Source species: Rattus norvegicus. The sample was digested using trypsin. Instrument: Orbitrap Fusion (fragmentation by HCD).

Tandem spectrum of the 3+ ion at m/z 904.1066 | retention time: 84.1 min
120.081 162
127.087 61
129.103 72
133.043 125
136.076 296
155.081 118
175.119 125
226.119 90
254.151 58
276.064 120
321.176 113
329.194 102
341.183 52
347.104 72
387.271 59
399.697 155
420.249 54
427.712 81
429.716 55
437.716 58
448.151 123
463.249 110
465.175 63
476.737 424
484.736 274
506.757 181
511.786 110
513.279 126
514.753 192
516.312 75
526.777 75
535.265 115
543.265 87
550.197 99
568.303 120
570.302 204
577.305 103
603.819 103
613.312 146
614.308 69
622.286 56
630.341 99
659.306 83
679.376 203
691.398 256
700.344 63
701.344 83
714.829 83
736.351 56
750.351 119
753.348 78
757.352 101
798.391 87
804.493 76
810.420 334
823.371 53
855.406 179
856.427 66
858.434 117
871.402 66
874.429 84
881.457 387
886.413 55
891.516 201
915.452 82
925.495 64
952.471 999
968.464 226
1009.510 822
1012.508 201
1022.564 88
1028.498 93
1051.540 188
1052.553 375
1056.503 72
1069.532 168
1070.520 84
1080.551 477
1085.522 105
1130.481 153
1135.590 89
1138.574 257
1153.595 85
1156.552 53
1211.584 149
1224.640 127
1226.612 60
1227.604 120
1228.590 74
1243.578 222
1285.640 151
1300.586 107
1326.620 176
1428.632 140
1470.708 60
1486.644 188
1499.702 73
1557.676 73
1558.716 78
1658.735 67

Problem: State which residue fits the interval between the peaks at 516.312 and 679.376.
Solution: For a gap of 163.064, the match is tyrosine (Y), with residue mass 163.063.

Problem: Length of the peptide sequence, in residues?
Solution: 26 residues.

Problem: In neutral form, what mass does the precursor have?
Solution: Multiplying (m/z − 1.00728) by 3 gives a neutral mass of 2709.298 Da.

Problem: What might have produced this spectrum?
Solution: GYVHGVSGPVVTAC(cam)DMAGAAMYELVR
ID confidence: 90%
Other contenders: nothing close

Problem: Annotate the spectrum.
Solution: 1009.510 y9+, 1080.551 y10+, 881.457 y7+, 1052.553 b11+, 810.420 y6+, 136.076 imm Y, 968.464 y18-H2O++, 679.376 y5+, 1486.644 y13+, 1326.620 y12+, 1211.584 y11+, 613.312 b6+, 1224.640 b13+, 175.119 y1+, 133.043 imm C(cam), 448.151 int(TAC(cam)D), 568.303 b12-H2O++, 750.351 b15++, 603.819 b13-H2O++, 577.305 b12++, 757.352 b8+, 1135.590 b12-H2O+, 1153.595 b12+, 427.712 b9++, 526.777 b11++, 516.312 y4+, 1557.676 y14+, 1499.702 b15+, 347.104 int(AC(cam)D), 1658.735 y15+, 700.344 b7+, 387.271 y3+, 254.151 int(GPV), 341.183 int(VSGP)

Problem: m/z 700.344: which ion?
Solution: The ion b7+ gives the peak at m/z 700.344; it corresponds to the first 7 residues (GYVHGVS), charge 1+.